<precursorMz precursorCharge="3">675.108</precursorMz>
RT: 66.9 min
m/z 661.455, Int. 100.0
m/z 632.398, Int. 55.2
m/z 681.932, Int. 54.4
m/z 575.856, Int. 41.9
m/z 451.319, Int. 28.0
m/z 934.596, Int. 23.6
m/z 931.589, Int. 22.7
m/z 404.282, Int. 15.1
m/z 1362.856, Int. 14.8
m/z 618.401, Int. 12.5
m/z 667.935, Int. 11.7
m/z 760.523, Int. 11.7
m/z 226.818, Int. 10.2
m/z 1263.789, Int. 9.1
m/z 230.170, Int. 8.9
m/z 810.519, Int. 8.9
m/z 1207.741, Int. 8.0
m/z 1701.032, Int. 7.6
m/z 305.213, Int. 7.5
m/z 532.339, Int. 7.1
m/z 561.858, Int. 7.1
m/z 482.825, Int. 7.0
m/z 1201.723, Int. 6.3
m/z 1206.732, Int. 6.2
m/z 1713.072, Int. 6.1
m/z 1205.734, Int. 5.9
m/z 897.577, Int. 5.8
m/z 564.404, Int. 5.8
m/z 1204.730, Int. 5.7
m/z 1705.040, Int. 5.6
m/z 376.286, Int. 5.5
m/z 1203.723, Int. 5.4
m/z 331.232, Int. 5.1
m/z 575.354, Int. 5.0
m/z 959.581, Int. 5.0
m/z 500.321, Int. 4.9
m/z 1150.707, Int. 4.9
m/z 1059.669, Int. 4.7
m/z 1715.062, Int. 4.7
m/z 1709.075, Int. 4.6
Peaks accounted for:
305.213 cleaved tag
331.232 y3²⁺
376.286 a1
404.282 b1
451.319 y1
482.825 b3²⁺
532.339 b2
564.404 y2
575.856 b5²⁺
632.398 b6²⁺
661.455 y3
681.932 b7²⁺
760.523 y4
810.519 y9²⁺
1059.669 y7
1150.707 b5
1263.789 b6
1362.856 b7
Top hit: (tmtpro)-VQK(tmtpro)GELVPLK(tmtpro), 0.99
Formula: C75[13C]21H166N16[15N]6O23; Calculated mass: 2022.3023 Da; Intensity explained: 68%; Bond coverage: 8 of 9; Source protein: EF-hand domain-containing protein (Bd2723, Q6MJP7); Taxon: Bdellovibrio bacteriovorus

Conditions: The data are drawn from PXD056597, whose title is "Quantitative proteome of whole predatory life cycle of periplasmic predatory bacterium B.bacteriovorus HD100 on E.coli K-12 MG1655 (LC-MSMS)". The biological material was derived from Bdellovibrio bacteriovorus HD100. The protein sample was treated with trypsin for digestion. Spectrometer: Orbitrap Fusion Lumos.